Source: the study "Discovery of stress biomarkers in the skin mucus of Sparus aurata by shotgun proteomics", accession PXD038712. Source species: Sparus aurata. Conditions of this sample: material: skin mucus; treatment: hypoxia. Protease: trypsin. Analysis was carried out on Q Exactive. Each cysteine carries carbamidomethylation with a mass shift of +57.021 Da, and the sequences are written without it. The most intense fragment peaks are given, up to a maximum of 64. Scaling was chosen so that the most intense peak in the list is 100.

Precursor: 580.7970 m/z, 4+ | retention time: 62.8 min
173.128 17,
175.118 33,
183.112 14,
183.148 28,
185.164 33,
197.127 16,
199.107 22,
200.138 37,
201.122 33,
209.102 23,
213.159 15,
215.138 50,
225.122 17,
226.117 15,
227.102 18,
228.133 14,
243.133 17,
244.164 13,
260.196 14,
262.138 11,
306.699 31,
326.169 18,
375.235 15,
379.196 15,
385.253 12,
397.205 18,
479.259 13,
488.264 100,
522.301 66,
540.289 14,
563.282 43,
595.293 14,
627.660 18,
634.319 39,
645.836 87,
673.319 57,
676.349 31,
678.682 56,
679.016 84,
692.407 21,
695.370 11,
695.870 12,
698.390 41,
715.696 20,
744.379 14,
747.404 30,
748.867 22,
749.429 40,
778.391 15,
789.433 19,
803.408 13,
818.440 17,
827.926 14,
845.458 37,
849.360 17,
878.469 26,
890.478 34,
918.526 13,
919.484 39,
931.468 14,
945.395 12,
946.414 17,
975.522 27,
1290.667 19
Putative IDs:
1. SAQPGPQHQVPGGPHFGQQPIR, fairly confident
PTMs: none
Formula: C102H154N34O29
Theoretical neutral mass: 2319.1621 Da
Precursor error: -1.4 ppm
Cleavages seen: 9 of 21
Observed mass: 2319.159 Da
Residues whose order the peaks leave open: S1-Q3, P4-Q7, H8-Q9, P11-G13, P14-H15, G17-Q19, P20-I21
Identified fragments: 175.118 -> y(1)+, 385.253 -> y(3)+, 540.289 -> y(9)++, 645.836 -> y(12)++, 678.682 -> y(19)+++, 679.016 -> y(19)+++ iso1, 695.370 -> y(13)++, 695.870 -> y(13)++ iso1, 698.390 -> y(6)+, 827.926 -> y(15)++, 845.458 -> y(7)+, 1290.667 -> y(12)+
Looks chimeric with: GSTPYKGDDEGIFISR, 3+, precursor 581.28. Ions: 375.235 -> y(3)+, 522.301 -> y(4)+, 634.319 -> b(6)+, 692.407 -> y(6)+